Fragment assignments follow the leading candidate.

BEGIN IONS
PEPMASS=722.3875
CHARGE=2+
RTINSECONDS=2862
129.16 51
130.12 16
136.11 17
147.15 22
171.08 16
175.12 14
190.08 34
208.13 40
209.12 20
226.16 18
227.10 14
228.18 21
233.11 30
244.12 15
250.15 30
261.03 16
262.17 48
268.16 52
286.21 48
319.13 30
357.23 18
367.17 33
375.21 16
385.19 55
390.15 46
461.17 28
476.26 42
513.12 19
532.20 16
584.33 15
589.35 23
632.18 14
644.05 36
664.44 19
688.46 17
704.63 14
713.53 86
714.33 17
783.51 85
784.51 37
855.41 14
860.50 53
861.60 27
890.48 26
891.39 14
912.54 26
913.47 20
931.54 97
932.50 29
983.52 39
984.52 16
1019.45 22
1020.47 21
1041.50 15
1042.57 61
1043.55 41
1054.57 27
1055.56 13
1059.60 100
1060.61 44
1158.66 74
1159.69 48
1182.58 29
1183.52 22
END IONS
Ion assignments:
ion	m/z
y1	147.15
y2	262.17
y3	375.21
y4	476.26
y5	589.35
y6	688.46
y8	860.50
y9	931.54
y10	1059.60
y11	1158.66
y12²⁺	644.05
b2	286.21
b3	385.19
b5	584.33
b8	855.41
b11	1182.58
y1-H2O	129.16
y2-H2O	244.12
b2-H2O	268.16
b3-H2O	367.17
a3 or y3-H2O	357.23
prec-H2O²⁺	713.53
y8 13C	861.60
y9 13C	932.50
y10 13C	1060.61
y11 13C	1159.69
b11 13C	1183.52
Putative IDs:
1) (ac)-DKVQAGDVITIDK - fairly high, 85%
Mods: acetylation on the N-terminus
Formula: C62H106N16O23
Precursor error: -0.8 ppm
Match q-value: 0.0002
Measured neutral mass: 1442.760 Da
Order not shown by the fragments: G6-D7

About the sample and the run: The study covers Homo sapiens and Mus musculus. The study asks whether disrupting selenocysteine metabolism upstream of GPX4 drives oxidative cell death, measuring protein S-cysteinylation. PSTK-knockout human HT-1080 cells and Txnrd1-knockout mouse Pfa1 cells were treated with or without buthionine sulfoximine to deplete glutathione, in the presence of liproxstatin-1, and cysteinylated, NEM-capped and unmodified cysteines were quantified in the same run. Sample details: extract: in-gel tryptic digest. Enzyme: trypsin. Fragmentation: HCD; instrument: Orbitrap Fusion Lumos. Low-resolution MS/MS; allow 0.5 m/z on fragment masses.